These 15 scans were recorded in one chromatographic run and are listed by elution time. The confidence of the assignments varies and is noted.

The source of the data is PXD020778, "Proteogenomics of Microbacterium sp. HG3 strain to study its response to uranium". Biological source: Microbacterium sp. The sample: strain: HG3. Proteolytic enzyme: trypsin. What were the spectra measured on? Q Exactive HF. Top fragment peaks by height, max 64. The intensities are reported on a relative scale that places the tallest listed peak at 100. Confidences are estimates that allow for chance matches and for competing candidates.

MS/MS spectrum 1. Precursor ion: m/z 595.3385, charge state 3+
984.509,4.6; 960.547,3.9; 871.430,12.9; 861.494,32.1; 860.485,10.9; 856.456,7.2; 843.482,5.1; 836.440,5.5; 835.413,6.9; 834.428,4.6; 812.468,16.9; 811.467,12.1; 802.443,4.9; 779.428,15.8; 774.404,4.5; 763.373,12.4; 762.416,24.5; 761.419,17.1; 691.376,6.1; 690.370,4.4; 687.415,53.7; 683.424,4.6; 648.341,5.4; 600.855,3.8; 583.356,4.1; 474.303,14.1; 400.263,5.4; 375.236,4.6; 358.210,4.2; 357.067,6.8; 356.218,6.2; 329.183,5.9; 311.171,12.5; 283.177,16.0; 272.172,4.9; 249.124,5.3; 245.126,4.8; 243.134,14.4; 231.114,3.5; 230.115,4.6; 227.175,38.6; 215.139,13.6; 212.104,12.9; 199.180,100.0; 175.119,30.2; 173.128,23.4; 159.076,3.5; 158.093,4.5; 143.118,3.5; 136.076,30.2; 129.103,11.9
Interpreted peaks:
158.093: y1-NH3
175.119: y1
199.180: a2
215.139: internal-LE-CO
227.175: b2
243.134: internal-LE
245.126: y2-NH3
356.218: b3
358.210: y3-NH3
375.236: y3
474.303: y4
687.415: y6
779.428: y13²⁺
802.443: y7
Best hit: ILELDKNRN[Deamidated]NVVLSR (prob. 85%) / ILELDKNRNN[Deamidated]VVLSR (prob. 10%)

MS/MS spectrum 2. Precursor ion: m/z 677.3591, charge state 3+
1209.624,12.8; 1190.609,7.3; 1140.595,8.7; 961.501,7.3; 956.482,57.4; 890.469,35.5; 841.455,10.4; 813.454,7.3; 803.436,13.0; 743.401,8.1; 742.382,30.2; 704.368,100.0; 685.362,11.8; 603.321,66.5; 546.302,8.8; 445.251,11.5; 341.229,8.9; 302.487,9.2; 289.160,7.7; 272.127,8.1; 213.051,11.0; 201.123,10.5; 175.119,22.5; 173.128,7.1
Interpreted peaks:
173.128: internal-VT-CO
175.119: y1
201.123: internal-VT
289.160: y3
341.229: b3
445.251: y5
546.302: y6
603.321: y7
685.362: b6
704.368: y8
742.382: b7
803.436: y9
813.454: a8
841.455: b8
890.469: y10
956.482: b9
961.501: y11
1140.595: b11
1209.624: b12-H2O
Best hit: RLASQQ[Deamidated]GVDLASVTGTGVGGR (prob. 50%) / RLASQ[Deamidated]QGVDLASVTGTGVGGR (prob. 45%)

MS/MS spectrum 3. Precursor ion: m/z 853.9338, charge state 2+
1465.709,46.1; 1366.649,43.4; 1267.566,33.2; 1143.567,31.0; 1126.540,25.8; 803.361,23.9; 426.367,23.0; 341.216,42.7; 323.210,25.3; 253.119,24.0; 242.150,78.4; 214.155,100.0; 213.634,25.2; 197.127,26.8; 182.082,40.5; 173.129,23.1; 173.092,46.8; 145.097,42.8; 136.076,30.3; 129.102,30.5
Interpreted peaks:
136.076: imm Y
145.097: internal-TA-CO
173.092: internal-TA
182.082: y1
214.155: a2
242.150: b2
253.119: y2
323.210: b3-H2O
341.216: b3
1126.540: b10-NH3
1143.567: b10
1267.566: y11
1366.649: y12
1465.709: y13
Best hit: QLVVSSERDEPITAY (prob. 90%)

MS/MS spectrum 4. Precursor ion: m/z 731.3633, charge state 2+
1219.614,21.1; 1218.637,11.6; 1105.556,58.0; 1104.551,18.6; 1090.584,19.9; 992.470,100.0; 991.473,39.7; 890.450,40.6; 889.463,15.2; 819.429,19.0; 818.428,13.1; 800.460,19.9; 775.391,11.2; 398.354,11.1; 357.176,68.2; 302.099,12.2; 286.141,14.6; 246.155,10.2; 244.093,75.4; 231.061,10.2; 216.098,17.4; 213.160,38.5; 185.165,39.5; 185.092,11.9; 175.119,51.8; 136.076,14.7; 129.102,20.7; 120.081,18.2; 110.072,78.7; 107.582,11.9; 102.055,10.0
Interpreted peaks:
102.055: imm E
175.119: y1
216.098: a2
244.093: b2
357.176: b3
889.463: y7
1105.556: y9
1218.637: y10
Best hit: NEISEMNRAIQ[Deamidated]R (prob. 15%) / LDQLETAVDETAR picked at isotope +1 (prob. 15%) / NEISEMNR[Deamidated]AIQR (prob. 10%) / something unlisted (prob. 60%)

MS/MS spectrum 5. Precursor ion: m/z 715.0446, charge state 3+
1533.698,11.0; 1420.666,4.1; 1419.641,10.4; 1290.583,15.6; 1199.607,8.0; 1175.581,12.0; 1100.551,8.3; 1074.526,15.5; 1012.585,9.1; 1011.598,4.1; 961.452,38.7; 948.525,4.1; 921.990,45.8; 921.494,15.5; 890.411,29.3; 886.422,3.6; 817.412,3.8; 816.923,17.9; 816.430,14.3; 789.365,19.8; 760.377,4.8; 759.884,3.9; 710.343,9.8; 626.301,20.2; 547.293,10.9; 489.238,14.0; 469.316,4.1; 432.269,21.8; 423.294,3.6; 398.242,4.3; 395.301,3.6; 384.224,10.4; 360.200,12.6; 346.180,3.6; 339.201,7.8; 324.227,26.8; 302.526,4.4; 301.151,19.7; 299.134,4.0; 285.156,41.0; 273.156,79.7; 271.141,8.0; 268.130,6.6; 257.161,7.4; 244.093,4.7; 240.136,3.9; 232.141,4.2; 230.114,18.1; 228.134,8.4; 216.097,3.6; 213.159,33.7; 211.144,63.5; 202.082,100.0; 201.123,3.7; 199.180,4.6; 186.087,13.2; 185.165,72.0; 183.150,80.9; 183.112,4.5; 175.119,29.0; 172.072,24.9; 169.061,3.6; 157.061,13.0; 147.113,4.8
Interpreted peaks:
175.119: y1
202.082: b3
273.156: a4
285.156: internal-NGI
301.151: b4
324.227: internal-PIL
423.294: internal-VPIL
432.269: y3
547.293: y4
710.343: y13²⁺
759.884: y14²⁺
816.430: y15²⁺
921.494: y17²⁺
921.990: y17²⁺+i
Best hit: SGGVPILVTENGIATADDTRR picked at isotope +1 (prob. 85%) / something unlisted (prob. 15%)

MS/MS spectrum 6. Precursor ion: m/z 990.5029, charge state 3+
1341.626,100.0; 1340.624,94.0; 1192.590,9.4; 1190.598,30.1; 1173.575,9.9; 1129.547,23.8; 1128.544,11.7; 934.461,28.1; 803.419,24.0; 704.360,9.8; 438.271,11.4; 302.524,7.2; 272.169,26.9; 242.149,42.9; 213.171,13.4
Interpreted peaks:
242.149: b2
438.271: internal-PVLQ
704.360: y6
803.419: y7
934.461: y8
1128.544: y10
1129.547: y10+i
1173.575: b11-NH3
1190.598: b11
1340.624: y12
1341.626: y12+i
Best hit: IQGEGTFKETVPVLQPDGHMVATEVER picked at isotope +2 (prob. 90%)

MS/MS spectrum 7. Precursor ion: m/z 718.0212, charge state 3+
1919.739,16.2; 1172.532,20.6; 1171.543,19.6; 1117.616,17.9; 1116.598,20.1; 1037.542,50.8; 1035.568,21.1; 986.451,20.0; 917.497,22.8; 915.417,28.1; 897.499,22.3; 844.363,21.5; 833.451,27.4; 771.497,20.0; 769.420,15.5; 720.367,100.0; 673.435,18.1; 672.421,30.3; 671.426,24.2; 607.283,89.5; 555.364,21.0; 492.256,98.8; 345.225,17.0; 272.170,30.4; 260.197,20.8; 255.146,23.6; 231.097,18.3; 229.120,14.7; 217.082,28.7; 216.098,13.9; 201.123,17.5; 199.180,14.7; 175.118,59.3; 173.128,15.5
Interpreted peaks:
173.128: internal-LS-CO
175.118: y1
201.123: internal-LS
216.098: internal-SQ
229.120: internal-LD
255.146: y2-NH3
272.170: y2
492.256: y4
607.283: y5
720.367: y6
833.451: y7
915.417: b8
986.451: b9
1037.542: y9
1171.543: b11
Best hit: DRLSQEDAAQGFLLDGYPR picked at isotope +1 (prob. 98%)

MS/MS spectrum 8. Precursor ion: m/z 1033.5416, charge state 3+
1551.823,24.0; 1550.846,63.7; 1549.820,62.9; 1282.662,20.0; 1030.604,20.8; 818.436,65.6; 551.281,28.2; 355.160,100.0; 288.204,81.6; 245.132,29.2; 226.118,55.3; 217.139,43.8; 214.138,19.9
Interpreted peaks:
217.139: a2
226.118: internal-PQ
245.132: b2
288.204: y2
355.160: internal-PQE
551.281: internal-PQEPV
818.436: y8
1030.604: y10
1282.662: y12
1549.820: y15
Best hit: MLGTPQEPVPATEPVPGIHDLVGVTGTDLR picked at isotope +2 (prob. 60%) / something unlisted (prob. 40%)

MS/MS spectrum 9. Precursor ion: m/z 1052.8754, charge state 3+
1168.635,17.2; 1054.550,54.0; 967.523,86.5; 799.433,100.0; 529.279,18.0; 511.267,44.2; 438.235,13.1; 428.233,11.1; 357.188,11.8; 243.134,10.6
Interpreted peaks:
243.134: internal-LE
357.188: b3
428.233: b4
438.235: internal-PGSPV
511.267: b5-H2O
529.279: b5
799.433: y8
967.523: y10
1054.550: y11
Best hit: VAWATPTTPGSPVESYTLEISPAPPSGVSQK picked at isotope +2 (prob. 60%) / something unlisted (prob. 40%)

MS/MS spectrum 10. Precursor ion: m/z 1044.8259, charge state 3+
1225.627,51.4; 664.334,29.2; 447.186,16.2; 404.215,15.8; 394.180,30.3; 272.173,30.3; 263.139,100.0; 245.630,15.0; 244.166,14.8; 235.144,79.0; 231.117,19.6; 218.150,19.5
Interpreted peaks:
218.150: y2
231.117: internal-VM
235.144: a2
263.139: b2
394.180: b3
404.215: y4
447.186: internal-PYAD
664.334: y6
Best hit: YVMVSWLGSTADHGVPRDDSFFPYADAK picked at isotope +1 (prob. 60%) / something unlisted (prob. 40%)

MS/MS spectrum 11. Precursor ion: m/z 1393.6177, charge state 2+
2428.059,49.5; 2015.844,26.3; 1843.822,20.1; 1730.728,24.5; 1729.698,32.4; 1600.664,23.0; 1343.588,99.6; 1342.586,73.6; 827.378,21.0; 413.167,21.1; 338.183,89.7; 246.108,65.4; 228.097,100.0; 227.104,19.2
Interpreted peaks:
227.104: internal-PE
228.097: b3-H2O
246.108: b3
338.183: y2
413.167: internal-PEGE
1342.586: y10
1343.588: y10+i
1600.664: y12
1729.698: y13
Best hit: SSAIPEGEATLEEEPQAEWFMDYR picked at isotope +1 (prob. 60%) / something unlisted (prob. 40%)

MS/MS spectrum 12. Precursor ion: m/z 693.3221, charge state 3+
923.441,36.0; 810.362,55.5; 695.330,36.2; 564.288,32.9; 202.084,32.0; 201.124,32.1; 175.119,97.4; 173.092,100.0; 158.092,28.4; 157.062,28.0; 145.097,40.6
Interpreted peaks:
158.092: y1-NH3
175.119: y1
202.084: b2
564.288: y4
695.330: y5
810.362: y6
923.441: y7
Best hit: SNGDNDYKFLLDMFNQR picked at isotope +1 (prob. 90%)

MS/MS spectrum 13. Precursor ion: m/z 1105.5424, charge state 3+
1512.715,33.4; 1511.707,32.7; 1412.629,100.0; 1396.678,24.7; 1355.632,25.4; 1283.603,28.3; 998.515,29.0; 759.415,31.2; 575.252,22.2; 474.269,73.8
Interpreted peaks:
474.269: y4
575.252: internal-PFSQD
759.415: y6
998.515: b10-H2O
1355.632: y11
1412.629: y12
1511.707: y13
1512.715: y27-H2O²⁺
Best hit: TGITQALETTPFSQDVIVGC[Carbamidomethyl]GDYTWVGLER picked at isotope +1 (prob. 60%) / something unlisted (prob. 40%)

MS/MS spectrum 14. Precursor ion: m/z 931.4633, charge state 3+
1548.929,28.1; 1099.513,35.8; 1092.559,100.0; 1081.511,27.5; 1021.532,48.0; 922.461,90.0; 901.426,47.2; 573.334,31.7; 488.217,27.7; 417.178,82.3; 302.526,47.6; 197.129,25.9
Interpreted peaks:
417.178: internal-PFGD
488.217: internal-PFGDA
573.334: y5
901.426: b7
922.461: y8
1021.532: y9
1081.511: b9-H2O
1092.559: y10
1099.513: b9
Best hit: TFRYDFAPTPFGDALAVFSDEGIVR picked at isotope +1 (prob. 90%)

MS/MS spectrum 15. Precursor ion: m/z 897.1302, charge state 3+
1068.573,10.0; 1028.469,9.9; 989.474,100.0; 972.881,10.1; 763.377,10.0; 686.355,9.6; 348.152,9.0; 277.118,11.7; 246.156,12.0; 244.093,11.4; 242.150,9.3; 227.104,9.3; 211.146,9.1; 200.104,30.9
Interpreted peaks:
200.104: b2
211.146: internal-PL
227.104: internal-PE
242.150: internal-QL
277.118: internal-FE
686.355: b7
763.377: y7
989.474: y9
1068.573: b11
Best hit: AQLTGSQPLATAFEALVPEMASGEIR picked at isotope +2 (prob. 60%) / something unlisted (prob. 40%)